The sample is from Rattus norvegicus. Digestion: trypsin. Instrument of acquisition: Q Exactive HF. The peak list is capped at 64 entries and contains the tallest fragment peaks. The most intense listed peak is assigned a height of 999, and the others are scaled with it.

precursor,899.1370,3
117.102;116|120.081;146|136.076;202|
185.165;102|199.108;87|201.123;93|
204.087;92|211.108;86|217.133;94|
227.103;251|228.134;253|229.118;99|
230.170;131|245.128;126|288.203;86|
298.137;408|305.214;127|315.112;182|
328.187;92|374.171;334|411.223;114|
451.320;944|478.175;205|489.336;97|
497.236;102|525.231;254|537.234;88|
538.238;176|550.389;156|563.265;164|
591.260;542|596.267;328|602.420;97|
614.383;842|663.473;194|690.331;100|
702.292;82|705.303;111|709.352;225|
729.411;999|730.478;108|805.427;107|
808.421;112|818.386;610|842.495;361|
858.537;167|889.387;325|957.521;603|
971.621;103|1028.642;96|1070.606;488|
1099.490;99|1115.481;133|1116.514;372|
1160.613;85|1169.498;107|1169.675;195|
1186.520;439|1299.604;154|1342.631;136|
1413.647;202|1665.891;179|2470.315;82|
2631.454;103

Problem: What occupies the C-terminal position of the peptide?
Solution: K, lysine.

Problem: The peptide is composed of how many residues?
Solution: Number of residues: 21.

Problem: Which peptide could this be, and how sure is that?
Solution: VQPGC[Carbamidomethyl]YLPSNPEAIVLDIDYK[TMTpro]
ID confidence: 0.99
Other possibilities: none found

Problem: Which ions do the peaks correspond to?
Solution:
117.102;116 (?)|120.081;146 (?)|136.076;202 (Imm-Y)|
185.165;102 (?)|199.108;87 (internal PE-28)|201.123;93 (internal LD-28)|
204.087;92 (?)|211.108;86 (b2-17)|217.133;94 (?)|
227.103;251 (internal PE)|228.134;253 (b2)|229.118;99 (internal LD)|
230.170;131 (?)|245.128;126 (?)|288.203;86 (?)|
298.137;408 (internal PEA)|305.214;127 (whole tag)|315.112;182 (internal PGC[Carbamidomethyl])|
328.187;92 (internal VLD)|374.171;334 (?)|411.223;114 (internal PEAI)|
451.320;944 (y1)|478.175;205 (internal PGC[Carbamidomethyl]Y)|489.336;97 (?)|
497.236;102 (?)|525.231;254 (internal PSNPE)|537.234;88 (?)|
538.238;176 (?)|550.389;156 (?)|563.265;164 (?)|
591.260;542 (internal PGC[Carbamidomethyl]YL)|596.267;328 (internal PSNPEA)|602.420;97 (?)|
614.383;842 (y2)|663.473;194 (?)|690.331;100 (?)|
702.292;82 (?)|705.303;111 (b6)|709.352;225 (?)|
729.411;999 (y3)|730.478;108 (?)|805.427;107 (?)|
808.421;112 (?)|818.386;610 (b7)|842.495;361 (y4)|
858.537;167 (?)|889.387;325 (?)|957.521;603 (y5)|
971.621;103 (?)|1028.642;96 (?)|1070.606;488 (y6)|
1099.490;99 (b10-17)|1115.481;133 (?)|1116.514;372 (b10)|
1160.613;85 (?)|1169.498;107 (?)|1169.675;195 (y7)|
1186.520;439 (?)|1299.604;154 (?)|1342.631;136 (?)|
1413.647;202 (b13)|1665.891;179 (?)|2470.315;82 (?)|
2631.454;103 (?)